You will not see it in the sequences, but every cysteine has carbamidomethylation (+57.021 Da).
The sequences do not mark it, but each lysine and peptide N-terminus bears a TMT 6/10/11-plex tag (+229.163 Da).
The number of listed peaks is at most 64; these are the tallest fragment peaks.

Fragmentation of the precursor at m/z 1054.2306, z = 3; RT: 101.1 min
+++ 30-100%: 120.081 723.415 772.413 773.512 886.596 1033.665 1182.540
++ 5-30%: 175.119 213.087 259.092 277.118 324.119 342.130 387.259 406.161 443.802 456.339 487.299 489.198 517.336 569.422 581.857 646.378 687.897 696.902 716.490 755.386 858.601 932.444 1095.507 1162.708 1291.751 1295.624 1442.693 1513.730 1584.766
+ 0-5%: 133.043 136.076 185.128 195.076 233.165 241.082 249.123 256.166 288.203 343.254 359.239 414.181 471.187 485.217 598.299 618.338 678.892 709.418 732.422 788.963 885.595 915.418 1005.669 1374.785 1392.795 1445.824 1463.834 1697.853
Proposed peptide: ILIFGLFEETALAAFLSYCPGMGAALR
Certainty: very high
PTMs: only the fixed ones
Chemical formula: C145[13C]4H231N32[15N]O38S2
Calculated monoisotopic mass: 3159.6704 Da
Bond coverage: 24 of 26
Protein match: Sodium/potassium-transporting ATPase subunit alpha-1 (Atp1a1, Q8VDN2)
Precursor neutral mass: 3159.670 Da
Ions assigned:
175.119: y1+
288.203: y2+
359.239: y3+
487.299: y5+
618.338: y6+
772.413: y8+
932.444: y9+
1095.507: y10+
1182.540: y11+
1295.624: y12+
1442.693: y13+
1513.730: y14+
1584.766: y15+
1697.853: y16+
343.254: b1+
456.339: b2+
569.422: b3+
716.490: b4+
773.512: b5+
886.596: b6+
1033.665: b7+
1162.708: b8+
1291.751: b9+
1392.795: b10+
1463.834: b11+
755.386: y8-NH3+
915.418: y9-NH3+
1374.785: b10-H2O+
1445.824: b11-H2O+
858.601: a6+
1005.669: a7+
185.128: int AL
241.082: int EE-H2O
249.123: int FE-CO
256.166: int ALA
259.092: int EE
277.118: int FE
406.161: int FEE
414.181: int PGMGA
485.217: int PGMGAA
120.081: Imm-F
133.043: Imm-C(cam)
136.076: Imm-Y

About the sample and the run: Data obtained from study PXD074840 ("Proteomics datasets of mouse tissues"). Source species: Mus musculus. The sample: strain: C57BL/6N; sex: male and female mixed in TMT set. Proteins were cut into peptides with trypsin. Fragmentation: HCD; instrument: Orbitrap Exploris 240.